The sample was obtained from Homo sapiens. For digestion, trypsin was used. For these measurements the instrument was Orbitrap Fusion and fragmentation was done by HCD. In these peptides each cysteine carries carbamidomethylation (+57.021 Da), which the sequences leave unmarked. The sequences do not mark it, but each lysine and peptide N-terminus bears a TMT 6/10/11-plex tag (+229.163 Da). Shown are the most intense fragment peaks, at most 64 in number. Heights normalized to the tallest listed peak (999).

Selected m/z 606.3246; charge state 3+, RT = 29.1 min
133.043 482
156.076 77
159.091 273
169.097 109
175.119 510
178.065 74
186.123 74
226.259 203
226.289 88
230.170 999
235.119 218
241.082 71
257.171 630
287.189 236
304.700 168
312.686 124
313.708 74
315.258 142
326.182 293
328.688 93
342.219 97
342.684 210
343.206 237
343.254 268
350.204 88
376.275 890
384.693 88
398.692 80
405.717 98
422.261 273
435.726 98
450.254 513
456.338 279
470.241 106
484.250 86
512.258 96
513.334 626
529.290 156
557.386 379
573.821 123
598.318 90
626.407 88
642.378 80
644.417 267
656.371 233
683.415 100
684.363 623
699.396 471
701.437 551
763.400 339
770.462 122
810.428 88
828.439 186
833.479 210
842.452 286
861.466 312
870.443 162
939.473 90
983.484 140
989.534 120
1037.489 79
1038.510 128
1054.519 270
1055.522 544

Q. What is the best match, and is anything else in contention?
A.
- LLTSGCQEGEHK: 0.99

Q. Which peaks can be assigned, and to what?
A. 376.275 y1 | 513.334 y2 | 257.171 y2(2+) | 642.378 y3 | 699.396 y4 | 350.204 y4(2+) | 828.439 y5 | 343.254 b1 | 456.338 b2 | 557.386 b3 | 644.417 b4 | 701.437 b5 | 861.466 b6 | 989.534 b7 | 312.686 y3-H2O(2+) | 810.428 y5-H2O | 405.717 y5-H2O(2+) | 939.473 y6-NH3 | 470.241 y6-NH3(2+) | 626.407 b4-H2O | 315.258 a1 | 833.479 a6 | 133.043 C(cam) immonium | 230.170 tag ion

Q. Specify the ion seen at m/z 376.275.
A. Ion: y1. m/z: 376.275. Corresponds to the last residue (K), charge 1+.

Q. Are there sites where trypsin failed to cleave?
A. No missed sites.

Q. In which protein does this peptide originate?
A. 2'-5'-oligoadenylate synthase 3 (OAS3, Q9Y6K5), residues 569 to 580.